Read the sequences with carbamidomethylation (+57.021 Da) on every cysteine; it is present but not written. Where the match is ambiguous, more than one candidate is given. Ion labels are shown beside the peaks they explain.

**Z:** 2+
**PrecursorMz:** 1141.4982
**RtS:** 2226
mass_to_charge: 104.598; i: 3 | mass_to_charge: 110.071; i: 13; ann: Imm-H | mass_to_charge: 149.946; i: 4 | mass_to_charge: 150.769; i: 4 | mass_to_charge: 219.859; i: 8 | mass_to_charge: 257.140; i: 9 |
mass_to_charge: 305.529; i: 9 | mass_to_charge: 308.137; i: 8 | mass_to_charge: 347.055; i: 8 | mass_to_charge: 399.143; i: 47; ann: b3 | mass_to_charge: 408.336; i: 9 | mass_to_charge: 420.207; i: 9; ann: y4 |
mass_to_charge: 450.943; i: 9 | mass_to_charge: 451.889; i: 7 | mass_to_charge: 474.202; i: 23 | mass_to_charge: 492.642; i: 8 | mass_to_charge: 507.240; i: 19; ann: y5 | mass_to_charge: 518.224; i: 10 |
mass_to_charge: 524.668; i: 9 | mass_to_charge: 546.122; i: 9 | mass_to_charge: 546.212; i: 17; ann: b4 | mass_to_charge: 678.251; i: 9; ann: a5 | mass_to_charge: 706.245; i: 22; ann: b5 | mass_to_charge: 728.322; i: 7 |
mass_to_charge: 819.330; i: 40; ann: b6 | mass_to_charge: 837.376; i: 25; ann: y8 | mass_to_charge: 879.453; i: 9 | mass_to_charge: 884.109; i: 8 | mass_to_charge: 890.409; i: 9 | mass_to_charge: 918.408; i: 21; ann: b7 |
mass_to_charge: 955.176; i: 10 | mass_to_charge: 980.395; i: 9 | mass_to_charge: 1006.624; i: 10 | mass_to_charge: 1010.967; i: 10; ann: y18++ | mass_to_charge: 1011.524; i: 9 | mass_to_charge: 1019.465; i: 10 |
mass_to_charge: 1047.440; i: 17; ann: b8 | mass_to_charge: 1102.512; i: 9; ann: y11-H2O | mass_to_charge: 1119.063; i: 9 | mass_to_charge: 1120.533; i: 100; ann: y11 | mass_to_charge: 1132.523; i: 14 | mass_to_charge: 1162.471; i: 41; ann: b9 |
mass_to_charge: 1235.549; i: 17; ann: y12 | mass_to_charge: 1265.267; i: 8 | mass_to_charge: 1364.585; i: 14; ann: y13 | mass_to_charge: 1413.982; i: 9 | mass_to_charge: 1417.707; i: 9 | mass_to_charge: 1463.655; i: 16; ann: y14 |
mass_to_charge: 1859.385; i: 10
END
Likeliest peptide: TCHFCLVEDPSVGCISGSEK - almost certain, 99%
Modifications: only the fixed ones; Intensity explained: 61%; Bond coverage: 11 of 19; Precursor neutral mass: 2280.982 Da; Stretches of unproven order: T1-C2, P10-V12, G13-I15, G17-K20

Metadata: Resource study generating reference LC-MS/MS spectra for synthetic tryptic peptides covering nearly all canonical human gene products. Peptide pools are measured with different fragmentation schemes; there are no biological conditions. Peptide fragmentation: HCD. Source: synthetic peptides.